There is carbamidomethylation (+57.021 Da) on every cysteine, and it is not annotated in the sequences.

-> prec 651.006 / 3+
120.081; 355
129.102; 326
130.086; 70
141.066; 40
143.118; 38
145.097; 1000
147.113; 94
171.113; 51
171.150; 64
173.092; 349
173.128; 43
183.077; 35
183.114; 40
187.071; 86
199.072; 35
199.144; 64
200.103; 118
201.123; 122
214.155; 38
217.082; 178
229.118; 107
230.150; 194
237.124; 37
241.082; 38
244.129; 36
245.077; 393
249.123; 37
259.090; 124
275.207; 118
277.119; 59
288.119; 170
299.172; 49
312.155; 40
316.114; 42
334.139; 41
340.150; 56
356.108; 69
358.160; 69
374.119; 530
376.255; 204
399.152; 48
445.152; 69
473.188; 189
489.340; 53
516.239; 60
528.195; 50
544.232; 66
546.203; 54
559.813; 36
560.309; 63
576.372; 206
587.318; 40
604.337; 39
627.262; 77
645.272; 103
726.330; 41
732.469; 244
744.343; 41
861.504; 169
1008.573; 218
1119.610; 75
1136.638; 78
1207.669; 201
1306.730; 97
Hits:
1. TADEEVVAQFEGVSITKK	firm, 99%
Matched intensity: 94% | Cleavages seen: 14 of 17 | Source protein: Lipoprotein, putative (TDE_2350, Q73K72) | Position in protein: 65-82 | Taxon: Treponema denticola
Marked peaks:
147.113,y1
275.207,y2
376.255,y3
489.340,y4
576.372,y5
732.469,y7
861.504,y8
1008.573,y9
1136.638,y10
1207.669,y11
604.337,y11++
1306.730,y12
173.092,b2
288.119,b3
546.203,b5
645.272,b6
744.343,b7
129.102,y1-H2O
130.086,y1-NH3
1119.610,y10-NH3
559.813,y10-H2O++
560.309,y10-NH3++
399.152,b4-H2O
528.195,b5-H2O
627.262,b6-H2O
726.330,b7-H2O
145.097,a2
143.118,internal VA-CO
171.113,internal VA
171.150,internal VV-CO
173.128,internal SI-CO
183.114,internal SI-H2O
187.071,internal AD
199.144,internal VV
200.103,internal AQ
201.123,internal SI
217.082,internal DE-CO
229.118,internal EV
230.150,internal TK
241.082,internal EE-H2O
244.129,internal GVS
245.077,internal DE
249.123,internal FE-CO
259.090,internal EE
277.119,internal FE
299.172,internal VAQ
316.114,internal ADE
334.139,internal FEG
340.150,internal EEV-H2O
356.108,internal DEE-H2O
358.160,internal EEV
374.119,internal DEE
473.188,internal DEEV
120.081,imm. F

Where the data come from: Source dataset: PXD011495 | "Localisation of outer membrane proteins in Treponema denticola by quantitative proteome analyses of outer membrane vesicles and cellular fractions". In terms of species, the sample is from Treponema denticola ATCC 35405. Recorded for this sample: strain: ATCC 35405. Proteolytic enzyme: trypsin. Spectra were acquired on Q Exactive.